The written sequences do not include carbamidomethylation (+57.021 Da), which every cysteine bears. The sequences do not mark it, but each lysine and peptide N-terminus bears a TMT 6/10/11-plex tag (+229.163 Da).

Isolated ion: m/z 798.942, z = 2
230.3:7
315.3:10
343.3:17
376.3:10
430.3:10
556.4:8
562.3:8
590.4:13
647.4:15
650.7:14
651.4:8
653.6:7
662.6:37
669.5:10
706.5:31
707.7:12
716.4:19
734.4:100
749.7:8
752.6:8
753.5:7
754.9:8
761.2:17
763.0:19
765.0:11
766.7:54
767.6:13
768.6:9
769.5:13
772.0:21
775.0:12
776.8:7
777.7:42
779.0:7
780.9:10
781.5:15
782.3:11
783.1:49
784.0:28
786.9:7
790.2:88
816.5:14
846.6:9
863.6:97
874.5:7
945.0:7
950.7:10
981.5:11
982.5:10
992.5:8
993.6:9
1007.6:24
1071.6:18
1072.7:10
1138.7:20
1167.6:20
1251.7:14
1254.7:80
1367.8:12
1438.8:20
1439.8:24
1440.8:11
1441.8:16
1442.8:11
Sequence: ISCGSPPPILNGR
Assignment confidence: 99%
Molecular formula: C66[13C]4H118N19[15N]O20S | Matched intensity: 53% | Cleavages seen: 9 of 12 | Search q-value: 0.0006 | From protein: Complement receptor type 2 (CR2, P20023) | Protein's organism: Homo sapiens | Neutral mass: 1595.869 Da
Annotated peaks: 669.5: y6; 766.7: y7; 863.6: y8; 950.7: y9; 1167.6: y11; 1254.7: y12; 343.3: b1; 430.3: b2; 590.4: b3; 647.4: b4; 734.4: b5; 1138.7: b9; 1251.7: b10; 651.4: y6-H2O; 846.6: y8-NH3; 716.4: b5-H2O; 315.3: a1; 562.3: a3; 706.5: a5; 1007.6: y10 or b8-H2O; 790.2: precursor-H2O^2; 767.6: y7 M+1

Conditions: Sample origin: Homo sapiens. The digest was prepared with trypsin. Data were collected with CID fragmentation on Orbitrap Fusion Lumos. Expect fragment mass errors of up to 0.5 m/z.